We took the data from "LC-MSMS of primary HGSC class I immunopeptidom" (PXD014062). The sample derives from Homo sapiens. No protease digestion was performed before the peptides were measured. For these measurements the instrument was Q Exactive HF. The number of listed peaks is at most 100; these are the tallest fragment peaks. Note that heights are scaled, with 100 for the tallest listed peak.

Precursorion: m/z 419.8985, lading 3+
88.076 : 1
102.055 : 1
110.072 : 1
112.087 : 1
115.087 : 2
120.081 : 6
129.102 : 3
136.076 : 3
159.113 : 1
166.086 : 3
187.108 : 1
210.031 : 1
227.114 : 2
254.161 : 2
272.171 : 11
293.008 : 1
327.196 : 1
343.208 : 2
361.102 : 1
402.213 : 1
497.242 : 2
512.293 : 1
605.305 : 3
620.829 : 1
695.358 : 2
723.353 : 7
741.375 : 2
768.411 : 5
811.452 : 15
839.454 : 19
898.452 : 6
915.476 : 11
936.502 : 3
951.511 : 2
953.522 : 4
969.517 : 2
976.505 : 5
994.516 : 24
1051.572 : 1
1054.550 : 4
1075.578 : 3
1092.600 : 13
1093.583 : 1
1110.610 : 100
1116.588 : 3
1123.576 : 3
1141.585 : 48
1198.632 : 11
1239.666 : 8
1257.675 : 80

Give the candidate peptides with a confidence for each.
VSRPGRGEPRF, confident, 99%

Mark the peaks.
1257.68 → prec
1141.59 → y10-NH3
839.45 → b8
811.45 → a8
1092.60 → b10
915.48 → y8
120.08 → imm F
898.45 → y8-NH3
1054.55 → y9-NH3
1075.58 → b10-NH3
936.50 → b9
166.09 → y1
605.31 → y5
497.24 → int PGRGE
343.21 → b3
112.09 → imm R-NH3
159.11 → a2
327.20 → b6^2
402.21 → y3-NH3
102.06 → imm E
187.11 → b2

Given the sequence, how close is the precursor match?
The theoretical value, m/z 419.8985, yields a relative error of -0.1 ppm.

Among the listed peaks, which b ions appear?
b2, b3, b6, b8, b9 and b10.